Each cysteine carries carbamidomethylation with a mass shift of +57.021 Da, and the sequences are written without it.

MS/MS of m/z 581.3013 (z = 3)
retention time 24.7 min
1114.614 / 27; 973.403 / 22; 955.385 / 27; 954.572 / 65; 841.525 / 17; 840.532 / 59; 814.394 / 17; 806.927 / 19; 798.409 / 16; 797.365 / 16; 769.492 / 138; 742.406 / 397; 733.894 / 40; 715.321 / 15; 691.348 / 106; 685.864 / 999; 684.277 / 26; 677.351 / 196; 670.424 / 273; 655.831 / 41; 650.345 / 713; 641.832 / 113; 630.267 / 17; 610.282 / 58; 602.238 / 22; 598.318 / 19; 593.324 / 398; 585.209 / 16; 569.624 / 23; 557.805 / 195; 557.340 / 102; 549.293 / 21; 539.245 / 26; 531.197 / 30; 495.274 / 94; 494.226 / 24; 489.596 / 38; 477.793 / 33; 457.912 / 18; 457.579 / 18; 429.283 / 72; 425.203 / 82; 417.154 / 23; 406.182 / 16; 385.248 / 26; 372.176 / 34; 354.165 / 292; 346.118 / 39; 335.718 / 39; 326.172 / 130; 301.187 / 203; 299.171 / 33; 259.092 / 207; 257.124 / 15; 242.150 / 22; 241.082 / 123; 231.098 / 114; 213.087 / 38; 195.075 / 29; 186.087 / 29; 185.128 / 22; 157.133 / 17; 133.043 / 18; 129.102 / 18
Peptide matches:
* EEIANACNAVIQKPGK 0.99
Molecular formula: C73H124N22O25S | Calculated monoisotopic mass: 1740.8829 Da | Precursor error: -0.5 ppm | Share of listed intensity explained: 89% | Precursor neutral mass: 1740.882 Da
Fragment ions: 129.102 y1-H2O, 133.043 Imm-C(cam), 157.133 IA-CO internal, 185.128 IA internal, 186.087 AN internal, 231.098 a2, 241.082 b2-H2O, 242.150 IQ internal, 257.124 ANA internal, 259.092 b2, 299.171 IAN internal, 301.187 y3, 335.718 y6²⁺, 346.118 NAC internal, 354.165 b3-H2O, 372.176 b3, 385.248 y7²⁺, 417.154 ANAC internal, 425.203 b4-H2O, 429.283 y4, 457.579 y13³⁺, 457.912 y13³⁺ M+1, 477.793 y9²⁺, 495.274 y14³⁺, 539.245 b5-H2O, 549.293 y10-NH3²⁺, 557.340 y5, 557.805 y10²⁺, 593.324 y11²⁺, 610.282 b6-H2O, 641.832 y12-NH3²⁺, 650.345 y12²⁺, 670.424 y6, 677.351 y13-NH3²⁺, 685.864 y13²⁺, 733.894 y14-NH3²⁺, 742.406 y14²⁺, 769.492 y7, 806.927 y15²⁺, 840.532 y8, 954.572 y9, 955.385 b9-H2O, 973.403 b9

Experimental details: Conditions of this sample: run type: standard. Fragmentation by HCD. Source: synthetic peptides.